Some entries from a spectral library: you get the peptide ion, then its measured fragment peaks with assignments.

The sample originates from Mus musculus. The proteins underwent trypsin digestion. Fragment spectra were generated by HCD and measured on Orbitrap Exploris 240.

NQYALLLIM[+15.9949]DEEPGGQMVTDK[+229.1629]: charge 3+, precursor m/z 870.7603
110.070 29
120.079 14
132.075 10
136.074 23 immonium Y
155.079 12 int. PG
175.116 8
180.099 5
186.085 6 int. GQ
203.118 5
212.100 12 int. PGG
226.079 11 b2-NH3
227.172 7 int. LL
228.100 10
229.126 14
230.166 48 whole tag
235.104 5 int. YA
243.105 40 b2
244.089 5
248.177 17
261.123 5 int. IM[+15.9949]
263.066 15 int. M[+15.9949]D
312.162 6
340.156 29 int. PGGQ
374.205 5 int. LIM[+15.9949]
376.148 7 int. IM[+15.9949]D
376.270 64 y1
389.140 7 b3-NH3
392.106 11 int. M[+15.9949]DE
395.198 7
406.166 24 b3
451.186 6
454.168 6
460.175 10 b4-NH3
461.269 7 int. YALL
471.195 13 int. PGGQM
477.202 30 b4
491.295 30 y2
513.238 13
521.146 7 int. M[+15.9949]DEE
542.267 6
545.264 5
556.232 7
569.780 7
573.258 9 b5-NH3
581.301 11 y9(2+)
590.284 20 b5
592.341 100 y3
634.228 6
637.314 6 y10-NH3(2+)
651.310 9
658.347 9
686.339 7 b6-NH3
691.407 55 y4
703.364 12 b6
770.312 6
775.400 5
799.422 7 b7-NH3
800.470 8
816.446 6 b7
822.444 32 y5
986.385 5
1007.521 8 y7
1064.542 11 y8
1161.594 32 y9
Match confidence: 0.99